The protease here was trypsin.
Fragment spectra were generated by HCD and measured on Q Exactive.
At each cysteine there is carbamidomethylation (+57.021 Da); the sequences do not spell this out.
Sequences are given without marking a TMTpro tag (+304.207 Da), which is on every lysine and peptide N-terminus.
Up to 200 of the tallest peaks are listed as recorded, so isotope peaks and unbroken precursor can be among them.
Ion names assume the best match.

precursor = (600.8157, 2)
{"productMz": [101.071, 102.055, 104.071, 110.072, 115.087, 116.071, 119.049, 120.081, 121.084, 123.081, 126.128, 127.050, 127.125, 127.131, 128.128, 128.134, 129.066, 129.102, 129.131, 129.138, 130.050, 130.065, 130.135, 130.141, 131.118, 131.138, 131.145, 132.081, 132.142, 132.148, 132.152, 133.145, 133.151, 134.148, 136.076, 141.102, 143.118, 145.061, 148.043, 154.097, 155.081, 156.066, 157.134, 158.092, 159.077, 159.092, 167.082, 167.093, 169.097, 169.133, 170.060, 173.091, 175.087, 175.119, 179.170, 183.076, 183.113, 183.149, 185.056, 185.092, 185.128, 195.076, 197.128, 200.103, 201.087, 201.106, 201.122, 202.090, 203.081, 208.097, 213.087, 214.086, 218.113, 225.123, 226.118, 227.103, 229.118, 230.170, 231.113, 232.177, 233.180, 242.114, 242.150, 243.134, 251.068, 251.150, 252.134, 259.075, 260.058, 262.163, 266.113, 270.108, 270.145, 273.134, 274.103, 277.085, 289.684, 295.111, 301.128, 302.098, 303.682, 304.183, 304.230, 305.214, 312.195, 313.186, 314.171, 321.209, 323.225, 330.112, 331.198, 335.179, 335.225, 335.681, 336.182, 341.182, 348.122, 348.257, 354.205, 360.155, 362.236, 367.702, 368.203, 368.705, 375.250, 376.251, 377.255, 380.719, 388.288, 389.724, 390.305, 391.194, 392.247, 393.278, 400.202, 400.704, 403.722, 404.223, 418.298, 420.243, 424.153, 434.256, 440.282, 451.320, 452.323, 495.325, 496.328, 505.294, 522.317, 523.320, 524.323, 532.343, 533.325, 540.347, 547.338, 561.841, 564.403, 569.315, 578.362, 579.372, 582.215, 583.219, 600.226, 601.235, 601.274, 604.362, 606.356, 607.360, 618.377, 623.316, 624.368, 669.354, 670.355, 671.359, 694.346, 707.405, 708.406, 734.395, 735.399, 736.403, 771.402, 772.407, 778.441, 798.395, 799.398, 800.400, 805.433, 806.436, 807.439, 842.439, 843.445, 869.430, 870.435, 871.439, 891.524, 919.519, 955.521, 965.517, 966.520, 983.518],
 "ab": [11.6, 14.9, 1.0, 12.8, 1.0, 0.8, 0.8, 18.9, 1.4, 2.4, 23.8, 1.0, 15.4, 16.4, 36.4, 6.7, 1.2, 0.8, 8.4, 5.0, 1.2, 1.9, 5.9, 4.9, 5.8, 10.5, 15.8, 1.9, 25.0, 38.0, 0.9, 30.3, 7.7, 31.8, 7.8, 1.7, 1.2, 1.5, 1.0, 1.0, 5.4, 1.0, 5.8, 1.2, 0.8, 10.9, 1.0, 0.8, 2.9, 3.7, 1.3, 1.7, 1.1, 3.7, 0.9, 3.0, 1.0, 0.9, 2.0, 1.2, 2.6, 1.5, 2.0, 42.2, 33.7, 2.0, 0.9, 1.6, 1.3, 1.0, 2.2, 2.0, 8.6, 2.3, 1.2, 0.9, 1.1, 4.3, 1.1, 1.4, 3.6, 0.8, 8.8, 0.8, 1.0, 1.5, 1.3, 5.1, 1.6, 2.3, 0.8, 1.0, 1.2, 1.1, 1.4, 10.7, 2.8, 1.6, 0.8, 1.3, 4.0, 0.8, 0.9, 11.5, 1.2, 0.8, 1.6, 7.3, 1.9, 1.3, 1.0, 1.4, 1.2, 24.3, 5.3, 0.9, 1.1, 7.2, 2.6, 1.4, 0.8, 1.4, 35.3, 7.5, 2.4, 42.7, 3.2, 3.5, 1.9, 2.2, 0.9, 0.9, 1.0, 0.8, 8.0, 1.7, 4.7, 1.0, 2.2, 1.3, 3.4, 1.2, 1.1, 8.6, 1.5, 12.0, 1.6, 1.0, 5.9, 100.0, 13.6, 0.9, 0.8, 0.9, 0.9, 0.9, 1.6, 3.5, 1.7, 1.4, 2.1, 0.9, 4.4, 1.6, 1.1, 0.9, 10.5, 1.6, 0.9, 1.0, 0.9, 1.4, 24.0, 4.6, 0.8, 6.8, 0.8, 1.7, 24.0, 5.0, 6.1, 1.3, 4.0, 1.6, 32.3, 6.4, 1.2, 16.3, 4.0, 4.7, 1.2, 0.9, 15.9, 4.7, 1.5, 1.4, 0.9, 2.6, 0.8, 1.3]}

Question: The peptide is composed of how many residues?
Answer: 8 residues long.

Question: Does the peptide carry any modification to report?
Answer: Yes. Modification entry: oxidation on M3.

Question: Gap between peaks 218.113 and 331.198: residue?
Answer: The gap is 113.085, which matches leucine or isoleucine (L/I), residue mass 113.084.

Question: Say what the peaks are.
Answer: imm. Q 101.071; imm. E 102.055; imm. F 120.081; imm. F isotope 121.084; tag reporter 126.128; tag reporter 127.125; tag reporter 127.131; tag reporter 128.128; tag reporter 128.134; tag reporter 129.131; tag reporter 129.138; tag reporter 130.135; tag reporter 130.141; tag reporter 131.138; tag reporter 131.145; tag reporter 132.142; tag reporter 132.148; tag reporter 132.152; tag reporter 133.145; tag reporter 133.151; tag reporter 134.148; internal-AL-CO 157.134; internal-AL 185.128; y2-H2O 200.103; y2-NH3 201.087; y2-H2O isotope 201.106; y2-NH3 isotope 202.090; y2 218.113; internal-LQ 242.150; internal-M[Oxidation]E-H2O 259.075; internal-M[Oxidation]E 277.085; internal-FM[Oxidation] 295.111; intact tag 305.214; y3-H2O 313.186; y3-NH3 314.171; internal-M[Oxidation]EA-H2O 330.112; y3 331.198; internal-M[Oxidation]EA 348.122; a1 348.257; b1 376.251; b1 isotope 377.255; internal-FM[Oxidation]E 424.153; a2 495.325; a2 isotope 496.328; b2 523.320; b2 isotope 524.323; b3-CH4SO 606.356; b3-CH4SO isotope 607.360; b3 670.355; b3 isotope 671.359; b4-CH4SO 735.399; b4-CH4SO isotope 736.403; a4 771.402; a4 isotope 772.407; b4 799.398; b4 isotope 800.400; b5-CH4SO 806.436; b5-CH4SO isotope 807.439; a5 842.439; a5 isotope 843.445; b5 870.435; b5 isotope 871.439; b6-CH4SO 919.519; a6 955.521; b6-H2O 965.517; b6-H2O isotope 966.520; b6 983.518

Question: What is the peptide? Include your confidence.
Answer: AFM[Oxidation]EALQA
Confidence in the match: 99%
Other possibilities: none

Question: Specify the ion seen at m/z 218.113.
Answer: m/z 218.113 corresponds to y2, i.e. the last 2 residues (QA), charge 1+.

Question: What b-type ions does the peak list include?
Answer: b1, b2, b3, b4, b5 and b6.